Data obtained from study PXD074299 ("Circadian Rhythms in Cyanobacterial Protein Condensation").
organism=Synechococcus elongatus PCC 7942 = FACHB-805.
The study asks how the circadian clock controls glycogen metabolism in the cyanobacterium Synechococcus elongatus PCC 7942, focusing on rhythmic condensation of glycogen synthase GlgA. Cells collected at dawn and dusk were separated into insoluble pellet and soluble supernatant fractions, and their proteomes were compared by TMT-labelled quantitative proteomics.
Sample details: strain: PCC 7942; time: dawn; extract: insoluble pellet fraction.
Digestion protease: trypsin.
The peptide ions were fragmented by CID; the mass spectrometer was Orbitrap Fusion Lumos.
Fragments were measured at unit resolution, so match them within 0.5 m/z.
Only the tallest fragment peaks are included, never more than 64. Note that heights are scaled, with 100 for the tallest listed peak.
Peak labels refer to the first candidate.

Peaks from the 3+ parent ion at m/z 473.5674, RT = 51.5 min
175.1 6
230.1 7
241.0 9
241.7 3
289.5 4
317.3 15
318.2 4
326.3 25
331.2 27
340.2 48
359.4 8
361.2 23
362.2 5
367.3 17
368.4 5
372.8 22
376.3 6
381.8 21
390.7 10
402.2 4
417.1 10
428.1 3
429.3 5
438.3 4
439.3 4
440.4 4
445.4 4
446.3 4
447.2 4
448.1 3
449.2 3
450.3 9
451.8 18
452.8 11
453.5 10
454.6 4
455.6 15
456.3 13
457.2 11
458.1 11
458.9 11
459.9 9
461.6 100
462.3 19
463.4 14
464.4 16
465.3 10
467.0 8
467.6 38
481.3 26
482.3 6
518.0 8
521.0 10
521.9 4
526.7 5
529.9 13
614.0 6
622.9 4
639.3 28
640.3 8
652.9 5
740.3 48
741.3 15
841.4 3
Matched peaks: [(175.1, "y1"), (361.2, "y3"), (639.3, "y5"), (740.3, "y6"), (841.4, "y7"), (526.7, "y9^2+"), (367.3, "b1"), (481.3, "b2"), (340.2, "b4^2+"), (390.7, "b5^2+"), (529.9, "b7^2+"), (622.9, "b9^2+"), (381.8, "b5-H2O^2+"), (467.6, "prec-H2O^3+"), (362.2, "y3 isotope"), (368.4, "b1 isotope"), (482.3, "b2 isotope"), (640.3, "y5 isotope"), (741.3, "y6 isotope")]
Sequences that fit:
  [+229.1629]-HNPTTYDGER (99%)
Modified residues: a TMT 6/10/11-plex tag on the N-terminus
Molecular formula: C57[13C]4H92N17[15N]O21
Explained intensity: 39%
Bond coverage: 7 of 9
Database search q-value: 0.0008
From protein: Photosystem II extrinsic protein V (psbV, Q31LM9)
Observed mass: 1417.680 Da
Cleavage: one end was not made by the enzyme
Order not shown by the fragments: Y6-D7, G8-E9